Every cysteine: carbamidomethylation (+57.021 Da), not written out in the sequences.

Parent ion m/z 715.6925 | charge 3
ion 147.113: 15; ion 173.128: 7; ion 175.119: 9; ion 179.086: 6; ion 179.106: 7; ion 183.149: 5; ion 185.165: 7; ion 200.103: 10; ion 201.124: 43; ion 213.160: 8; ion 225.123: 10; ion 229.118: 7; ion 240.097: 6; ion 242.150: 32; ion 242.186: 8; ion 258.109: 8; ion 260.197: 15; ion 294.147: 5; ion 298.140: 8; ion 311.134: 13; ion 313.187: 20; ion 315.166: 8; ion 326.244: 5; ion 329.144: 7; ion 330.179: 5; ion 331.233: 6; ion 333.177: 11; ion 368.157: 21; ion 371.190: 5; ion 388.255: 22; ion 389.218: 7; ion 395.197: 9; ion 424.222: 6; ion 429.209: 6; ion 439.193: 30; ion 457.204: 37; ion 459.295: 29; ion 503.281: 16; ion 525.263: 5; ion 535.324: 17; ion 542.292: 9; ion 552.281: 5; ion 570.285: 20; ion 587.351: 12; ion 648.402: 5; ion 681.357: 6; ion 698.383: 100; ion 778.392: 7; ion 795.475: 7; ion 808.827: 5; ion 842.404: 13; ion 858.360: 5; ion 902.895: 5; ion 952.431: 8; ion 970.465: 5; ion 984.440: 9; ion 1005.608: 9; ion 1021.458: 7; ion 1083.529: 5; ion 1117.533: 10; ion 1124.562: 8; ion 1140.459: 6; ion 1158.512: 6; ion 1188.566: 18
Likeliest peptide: IKVCEMLLHECELQSQK (prob. 0.90)
Modifications: only the fixed ones; Molecular formula: C90H153N25O29S3; Matched intensity: 7%; Cleavages seen: 5 of 16; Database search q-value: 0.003; Observed mass: 2144.056 Da; Residues whose order the peaks leave open: I1-K2, C4-L8, E10-Q16
Annotated peaks:
ion 147.113: 15 = y1; ion 173.128: 7 = n/a; ion 175.119: 9 = n/a; ion 179.086: 6 = n/a; ion 179.106: 7 = n/a; ion 183.149: 5 = n/a; ion 185.165: 7 = n/a; ion 200.103: 10 = n/a; ion 201.124: 43 = n/a; ion 213.160: 8 = n/a; ion 225.123: 10 = n/a; ion 229.118: 7 = n/a; ion 240.097: 6 = n/a; ion 242.150: 32 = n/a; ion 242.186: 8 = b2; ion 258.109: 8 = n/a; ion 260.197: 15 = n/a; ion 294.147: 5 = n/a; ion 298.140: 8 = n/a; ion 311.134: 13 = n/a; ion 313.187: 20 = n/a; ion 315.166: 8 = n/a; ion 326.244: 5 = n/a; ion 329.144: 7 = n/a; ion 330.179: 5 = n/a; ion 331.233: 6 = n/a; ion 333.177: 11 = n/a; ion 368.157: 21 = n/a; ion 371.190: 5 = n/a; ion 388.255: 22 = n/a; ion 389.218: 7 = n/a; ion 395.197: 9 = n/a; ion 424.222: 6 = n/a; ion 429.209: 6 = b7-NH3^2; ion 439.193: 30 = n/a; ion 457.204: 37 = n/a; ion 459.295: 29 = n/a; ion 503.281: 16 = n/a; ion 525.263: 5 = n/a; ion 535.324: 17 = n/a; ion 542.292: 9 = n/a; ion 552.281: 5 = n/a; ion 570.285: 20 = n/a; ion 587.351: 12 = n/a; ion 648.402: 5 = n/a; ion 681.357: 6 = n/a; ion 698.383: 100 = n/a; ion 778.392: 7 = n/a; ion 795.475: 7 = n/a; ion 808.827: 5 = n/a; ion 842.404: 13 = n/a; ion 858.360: 5 = n/a; ion 902.895: 5 = y14^2; ion 952.431: 8 = y15^2; ion 970.465: 5 = n/a; ion 984.440: 9 = n/a; ion 1005.608: 9 = n/a; ion 1021.458: 7 = y8; ion 1083.529: 5 = n/a; ion 1117.533: 10 = n/a; ion 1124.562: 8 = n/a; ion 1140.459: 6 = n/a; ion 1158.512: 6 = y9; ion 1188.566: 18 = n/a

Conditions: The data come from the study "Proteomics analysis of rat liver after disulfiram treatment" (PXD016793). The sample derives from Rattus norvegicus. Recorded for this sample: strain: Sprague-Dawley; material: liver; treatment: none (standard diet alone); dose: 0 mg/kg body weight; medium: standard diet; time: 12 weeks. Cleavage enzyme: trypsin. Mass spectrometer: Q Exactive. Fragmentation method: HCD.